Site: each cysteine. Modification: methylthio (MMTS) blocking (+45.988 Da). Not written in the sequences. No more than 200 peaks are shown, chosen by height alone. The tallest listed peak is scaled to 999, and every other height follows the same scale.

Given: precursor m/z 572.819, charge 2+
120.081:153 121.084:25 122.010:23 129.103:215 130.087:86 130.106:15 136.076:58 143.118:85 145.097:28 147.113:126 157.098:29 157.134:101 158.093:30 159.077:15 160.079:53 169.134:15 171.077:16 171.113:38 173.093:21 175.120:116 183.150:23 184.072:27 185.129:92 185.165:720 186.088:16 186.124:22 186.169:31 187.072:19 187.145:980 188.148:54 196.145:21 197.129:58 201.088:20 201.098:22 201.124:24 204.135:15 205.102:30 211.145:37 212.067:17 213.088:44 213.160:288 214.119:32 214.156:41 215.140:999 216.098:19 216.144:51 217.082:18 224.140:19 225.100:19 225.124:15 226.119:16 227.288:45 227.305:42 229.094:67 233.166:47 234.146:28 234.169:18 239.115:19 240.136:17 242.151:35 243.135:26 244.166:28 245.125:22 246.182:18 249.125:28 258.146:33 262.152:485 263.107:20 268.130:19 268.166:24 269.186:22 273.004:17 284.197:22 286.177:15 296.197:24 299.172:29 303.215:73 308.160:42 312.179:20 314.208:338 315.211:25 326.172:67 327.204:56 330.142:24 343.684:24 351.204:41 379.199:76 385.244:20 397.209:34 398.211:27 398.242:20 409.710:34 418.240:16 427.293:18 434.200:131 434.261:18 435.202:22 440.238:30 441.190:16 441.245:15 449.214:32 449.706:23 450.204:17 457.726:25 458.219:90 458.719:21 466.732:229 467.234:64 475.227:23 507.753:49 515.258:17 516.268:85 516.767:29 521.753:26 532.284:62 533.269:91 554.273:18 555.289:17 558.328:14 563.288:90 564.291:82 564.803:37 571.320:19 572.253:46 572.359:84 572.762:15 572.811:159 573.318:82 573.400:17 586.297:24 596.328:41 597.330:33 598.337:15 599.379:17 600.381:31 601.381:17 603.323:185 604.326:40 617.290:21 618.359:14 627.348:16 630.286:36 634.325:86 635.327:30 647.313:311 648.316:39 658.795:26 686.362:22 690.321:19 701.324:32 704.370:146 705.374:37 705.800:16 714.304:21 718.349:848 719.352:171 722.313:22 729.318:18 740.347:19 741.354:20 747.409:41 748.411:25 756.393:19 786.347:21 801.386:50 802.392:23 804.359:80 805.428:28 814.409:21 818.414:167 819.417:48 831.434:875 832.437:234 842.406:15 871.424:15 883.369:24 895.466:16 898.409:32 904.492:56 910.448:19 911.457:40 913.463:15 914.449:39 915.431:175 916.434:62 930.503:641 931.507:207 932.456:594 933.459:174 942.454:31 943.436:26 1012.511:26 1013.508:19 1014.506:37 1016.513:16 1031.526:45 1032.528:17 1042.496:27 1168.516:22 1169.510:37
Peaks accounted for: y1 +R 175.120, y2 +S 262.152, y4 +GD 434.200, y5 +V 533.269, y6 +N 647.313, y7 +A 718.349, y8 +I 831.434, y9 +V 930.503, b2 +TL 215.140, b3 +V 314.208, b4 +I 427.293, y1-NH3 158.093, y2-NH3 245.125, y5-H2O 515.258, y6-NH3 630.286, y7-NH3 701.324, y8-NH3 814.409, b2-H2O 197.129, b3-H2O 296.197, a2 187.145, internal VG-CO 129.103, internal VG 157.098, internal IA-CO 157.134, internal IA 185.129, internal LV-CO 185.165, internal AN 186.088, internal NV-CO 186.124, internal LV 213.160, internal NV 214.119, internal VIA 284.197, internal IAN 299.172, internal VIAN 398.242, internal VG-CO isotope 130.106, internal LV-CO isotope 186.169, a2 isotope 188.148, b2 isotope 216.144, b3 isotope 315.211, y4 isotope 435.202, y6 isotope 648.316, y7 isotope 719.352, y8 isotope 832.437, y9 isotope 931.507
Call: TLVIANVGDSR, confident, 99%
Formula: C48H85N15O17 | Theoretical neutral mass: 1143.6248 Da | Bonds covered: 8 of 10 | Residues the ladder does not order: T1-L2, G8-D9

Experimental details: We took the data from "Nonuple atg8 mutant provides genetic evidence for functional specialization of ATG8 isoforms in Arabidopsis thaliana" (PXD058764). Source organism: Arabidopsis thaliana. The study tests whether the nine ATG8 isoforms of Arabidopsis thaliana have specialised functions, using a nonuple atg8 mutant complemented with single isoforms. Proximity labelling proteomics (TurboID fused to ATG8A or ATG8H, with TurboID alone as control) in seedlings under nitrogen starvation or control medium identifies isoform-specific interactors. Enzyme used for proteolysis: trypsin. Acquired on Orbitrap Exploris 480 with HCD.